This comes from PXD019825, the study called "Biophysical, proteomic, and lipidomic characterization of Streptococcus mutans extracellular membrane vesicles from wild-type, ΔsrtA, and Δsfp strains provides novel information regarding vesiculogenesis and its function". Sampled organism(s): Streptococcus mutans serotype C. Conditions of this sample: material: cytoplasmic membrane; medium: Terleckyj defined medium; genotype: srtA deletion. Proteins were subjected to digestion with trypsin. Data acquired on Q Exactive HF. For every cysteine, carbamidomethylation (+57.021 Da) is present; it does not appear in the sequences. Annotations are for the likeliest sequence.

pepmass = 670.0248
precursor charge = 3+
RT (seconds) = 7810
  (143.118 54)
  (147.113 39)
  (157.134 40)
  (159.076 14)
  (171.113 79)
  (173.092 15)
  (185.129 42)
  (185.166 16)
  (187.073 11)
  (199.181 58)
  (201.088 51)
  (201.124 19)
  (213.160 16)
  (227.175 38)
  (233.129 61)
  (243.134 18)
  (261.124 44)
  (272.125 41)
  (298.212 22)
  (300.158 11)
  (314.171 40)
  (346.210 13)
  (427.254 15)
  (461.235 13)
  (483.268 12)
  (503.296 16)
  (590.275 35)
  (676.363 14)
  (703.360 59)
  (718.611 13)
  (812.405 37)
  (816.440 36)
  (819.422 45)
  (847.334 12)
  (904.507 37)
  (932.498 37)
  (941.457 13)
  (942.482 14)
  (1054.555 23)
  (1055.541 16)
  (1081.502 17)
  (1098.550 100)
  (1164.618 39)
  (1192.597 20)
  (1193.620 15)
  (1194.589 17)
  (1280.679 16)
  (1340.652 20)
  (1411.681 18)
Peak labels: 143.118 is a2+, 147.113 is y1+, 171.113 is b2+, 201.124 is y2-NH3+, 272.125 is int(AEA), 298.212 is int(ALL), 300.158 is b3+, 314.171 is int(EAL), 427.254 is int(EALL), 461.235 is y4+, 590.275 is y5+, 703.360 is y6+, 816.440 is y7+, 819.422 is b8+, 904.507 is a9+, 932.498 is b9+, 1340.652 is y11+, 1411.681 is y12+
Sequence: VAEALLAELPYILEENAK, carrying a sodium ion in place of a proton (+21.982 Da) at an undetermined site, high, 90%
Source protein: Gamma-glutamyl phosphate reductase (proA, Q8DVM9)
Residues: 33-50
Observed mass: 2007.053 Da